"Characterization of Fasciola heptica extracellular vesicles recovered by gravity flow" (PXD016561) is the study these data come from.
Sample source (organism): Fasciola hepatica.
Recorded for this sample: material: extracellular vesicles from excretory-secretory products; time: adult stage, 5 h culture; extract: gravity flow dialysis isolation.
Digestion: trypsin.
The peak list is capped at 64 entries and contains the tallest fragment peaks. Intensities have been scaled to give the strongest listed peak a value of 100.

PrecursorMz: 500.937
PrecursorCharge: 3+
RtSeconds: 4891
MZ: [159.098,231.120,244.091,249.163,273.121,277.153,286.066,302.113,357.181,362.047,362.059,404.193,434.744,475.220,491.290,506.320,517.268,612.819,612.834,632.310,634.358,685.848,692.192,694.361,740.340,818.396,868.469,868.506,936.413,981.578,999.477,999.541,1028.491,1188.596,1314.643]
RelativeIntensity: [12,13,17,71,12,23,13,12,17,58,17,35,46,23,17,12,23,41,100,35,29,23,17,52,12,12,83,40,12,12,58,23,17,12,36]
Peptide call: LYNELPHQFALR
ID confidence: fairly confident
Monoisotopic mass: 1499.7885 Da
Intensity explained: 46%
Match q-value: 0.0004
Organism: Fasciola hepatica
Neutral mass: 1499.789 Da
Explained peaks: {"244.091": "int. NE", "249.163": "a2", "277.153": "b2", "434.744": "y7++", "491.290": "y8++", "612.834": "y10++", "634.358": "y5", "685.848": "y11-NH3++", "694.361": "y11++", "868.469": "y7", "981.578": "y8"}